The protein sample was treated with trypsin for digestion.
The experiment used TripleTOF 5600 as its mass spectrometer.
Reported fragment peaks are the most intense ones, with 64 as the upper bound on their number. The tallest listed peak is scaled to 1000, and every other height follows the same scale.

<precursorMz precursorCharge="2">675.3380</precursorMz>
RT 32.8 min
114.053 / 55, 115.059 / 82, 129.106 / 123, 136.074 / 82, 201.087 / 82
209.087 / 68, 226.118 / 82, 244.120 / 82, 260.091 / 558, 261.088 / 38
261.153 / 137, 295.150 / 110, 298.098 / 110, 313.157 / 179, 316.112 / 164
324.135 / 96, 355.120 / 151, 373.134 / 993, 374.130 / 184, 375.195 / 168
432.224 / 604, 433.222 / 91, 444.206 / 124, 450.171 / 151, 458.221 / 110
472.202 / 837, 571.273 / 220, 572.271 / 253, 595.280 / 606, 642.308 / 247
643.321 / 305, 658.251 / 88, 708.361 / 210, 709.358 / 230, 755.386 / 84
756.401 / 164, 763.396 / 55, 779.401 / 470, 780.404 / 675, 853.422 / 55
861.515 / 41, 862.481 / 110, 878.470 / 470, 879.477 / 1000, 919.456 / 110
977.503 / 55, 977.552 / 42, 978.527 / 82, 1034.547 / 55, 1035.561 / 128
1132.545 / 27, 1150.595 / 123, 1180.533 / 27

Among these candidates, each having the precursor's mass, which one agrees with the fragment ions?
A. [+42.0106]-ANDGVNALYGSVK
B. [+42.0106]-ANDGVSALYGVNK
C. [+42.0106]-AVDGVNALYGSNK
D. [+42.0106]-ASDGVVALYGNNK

D, sequence [+42.0106]-ASDGVVALYGNNK. The b and y ions that match come to 1 for A, 2 for B, 2 for C and 17 for D.

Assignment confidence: high
What each peak is: b(4) (373.134) | b(5) (472.202) | y(5) (595.280) | y(4) (432.224) | y(7) (779.401) | y(8) (878.470) | b(7) (642.308) | b(6) (571.273) | y(6) (708.361) | y(3) (375.195) | b(3) (316.112) | b(4)-18 (355.120) | y(2) (261.153) | a(5) (444.206) | b(3)-18 (298.098) | b(8) (755.386) | imm Y (136.074) | b(2) (201.087) | b(1) (114.053) | y(10) (1034.547) | y(9) (977.552) | y(11)-17 (1132.545)